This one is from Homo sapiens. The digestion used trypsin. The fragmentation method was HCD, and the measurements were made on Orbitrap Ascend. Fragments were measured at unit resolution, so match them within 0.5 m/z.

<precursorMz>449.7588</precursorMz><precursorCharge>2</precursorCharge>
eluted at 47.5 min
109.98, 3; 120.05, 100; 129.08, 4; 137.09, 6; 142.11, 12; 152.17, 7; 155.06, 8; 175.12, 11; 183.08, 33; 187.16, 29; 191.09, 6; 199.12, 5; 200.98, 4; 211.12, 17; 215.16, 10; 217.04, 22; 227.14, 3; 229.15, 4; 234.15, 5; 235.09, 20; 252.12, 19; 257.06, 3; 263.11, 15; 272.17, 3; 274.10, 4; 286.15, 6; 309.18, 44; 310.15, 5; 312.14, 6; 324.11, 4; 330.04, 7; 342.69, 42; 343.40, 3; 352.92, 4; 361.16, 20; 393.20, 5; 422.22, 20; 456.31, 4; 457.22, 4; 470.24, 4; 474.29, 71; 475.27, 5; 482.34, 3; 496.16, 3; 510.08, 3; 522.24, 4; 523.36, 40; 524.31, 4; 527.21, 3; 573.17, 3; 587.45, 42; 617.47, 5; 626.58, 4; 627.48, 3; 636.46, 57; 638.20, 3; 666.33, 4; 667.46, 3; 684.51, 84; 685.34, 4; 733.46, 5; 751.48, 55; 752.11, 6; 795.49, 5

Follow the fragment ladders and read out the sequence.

A precursor at m/z 449.7588 with charge 2+ means a neutral mass of 897.503 Da.

For the y series, read from the C-terminus and start from water plus a proton (19.018):
y? 155.06: +136.04 = a gap, left open
y? 252.12: +97.06 = P
y? 309.18: +57.06 = G
y? 422.22: +113.04 = L/I
y? 523.36: +101.14 = T
y? 636.46: +113.10 = L/I
y? 751.48: +115.02 = D
Beyond the last y ion, up to the whole peptide (MH+): 147.03 = F

Together the steps give FDLTLGP<gap 136.04>, with each open stretch written as its mass. Leu and Ile weigh the same, so both are written L.

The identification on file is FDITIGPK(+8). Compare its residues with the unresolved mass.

The gap of 136.04 is K(+8), calculated 136.109.
Its calculated mass is 897.505 Da, and the precursor gives 897.503.

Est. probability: 99%
Marked peaks:
ion	m/z
y1-H2O	137.09
y1	155.06
y2-H2O	234.15
a2	235.09
y2	252.12
b2	263.11
y3	309.18
y4	422.22
y5	523.36
y5 iso1	524.31
y6	636.46
y7-H2O	733.46
y7	751.48